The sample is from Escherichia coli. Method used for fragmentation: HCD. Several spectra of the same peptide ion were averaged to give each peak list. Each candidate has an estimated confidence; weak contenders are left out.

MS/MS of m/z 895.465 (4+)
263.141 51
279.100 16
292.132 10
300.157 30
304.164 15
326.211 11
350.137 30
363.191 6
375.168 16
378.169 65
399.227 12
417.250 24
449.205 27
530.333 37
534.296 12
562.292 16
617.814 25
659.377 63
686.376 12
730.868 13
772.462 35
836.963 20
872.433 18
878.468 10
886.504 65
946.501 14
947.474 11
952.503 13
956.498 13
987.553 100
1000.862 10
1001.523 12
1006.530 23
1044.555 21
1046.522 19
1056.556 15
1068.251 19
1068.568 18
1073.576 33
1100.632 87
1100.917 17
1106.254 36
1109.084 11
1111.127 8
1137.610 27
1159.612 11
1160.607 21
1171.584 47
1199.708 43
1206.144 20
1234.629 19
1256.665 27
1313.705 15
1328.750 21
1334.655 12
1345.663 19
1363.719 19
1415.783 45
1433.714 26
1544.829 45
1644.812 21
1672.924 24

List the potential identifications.
1) VYDALYQTITHGAPNYVKESEVLTNLEILER | near certain

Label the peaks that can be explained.
304.164 -> y2, 417.250 -> y3, 530.333 -> y4, 659.377 -> y5, 772.462 -> y6, 886.504 -> y7, 987.553 -> y8, 1100.632 -> y9, 1199.708 -> y10, 1328.750 -> y11, 1415.783 -> y12, 1544.829 -> y13, 1672.924 -> y14, 836.963 -> y14++, 1073.576 -> y18++, 1137.610 -> y20++, 1206.144 -> y21++, 1256.665 -> y22++, 1363.719 -> y24++, 1006.530 -> y26+++, 1106.254 -> y29+++, 1160.607 -> y30+++, 263.141 -> b2, 378.169 -> b3, 449.205 -> b4, 562.292 -> b5, 1433.714 -> b13, 1644.812 -> b15, 1345.663 -> b12-NH3, 534.296 -> a5, 279.100 -> int. YD, 292.132 -> int. YQ, 300.157 -> int. DAL, 350.137 -> int. YDA, 375.168 -> int. PNY